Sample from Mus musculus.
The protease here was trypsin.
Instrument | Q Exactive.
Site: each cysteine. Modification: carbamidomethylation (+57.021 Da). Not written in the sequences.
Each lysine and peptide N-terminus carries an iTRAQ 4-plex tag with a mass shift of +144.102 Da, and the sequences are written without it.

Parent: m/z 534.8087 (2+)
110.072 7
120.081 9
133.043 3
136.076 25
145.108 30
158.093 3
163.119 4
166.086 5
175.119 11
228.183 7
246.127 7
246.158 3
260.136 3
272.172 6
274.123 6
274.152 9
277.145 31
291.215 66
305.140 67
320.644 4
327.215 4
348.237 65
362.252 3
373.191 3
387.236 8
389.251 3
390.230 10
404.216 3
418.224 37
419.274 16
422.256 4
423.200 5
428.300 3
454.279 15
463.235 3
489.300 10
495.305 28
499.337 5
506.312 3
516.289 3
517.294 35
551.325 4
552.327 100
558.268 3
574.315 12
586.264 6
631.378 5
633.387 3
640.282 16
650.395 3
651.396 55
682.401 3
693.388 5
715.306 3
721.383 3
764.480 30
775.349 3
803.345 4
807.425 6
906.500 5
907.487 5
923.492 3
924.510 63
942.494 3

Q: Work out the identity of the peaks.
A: y1 +K (291.215); y2 +G (348.237); y3 +F (495.305); y4 +G (552.327); y5 +V (651.396); y6 +L (764.480); b1 +C (305.140); b2 +L (418.224); b3 +V (517.294); b4 +G (574.315); b5 +F (721.383); a1 (277.145); a2 (390.230); a3 (489.300); a5 (693.388); immonium F (120.081); immonium C(cam) (133.043); tag ion (145.108)

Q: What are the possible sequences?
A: CLVGFGK [confident]

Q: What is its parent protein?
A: Beta-defensin (Defb23, Q30KP0), residues 27 to 33.

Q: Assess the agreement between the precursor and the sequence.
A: Calculated m/z: 534.8093; error: -1.2 ppm.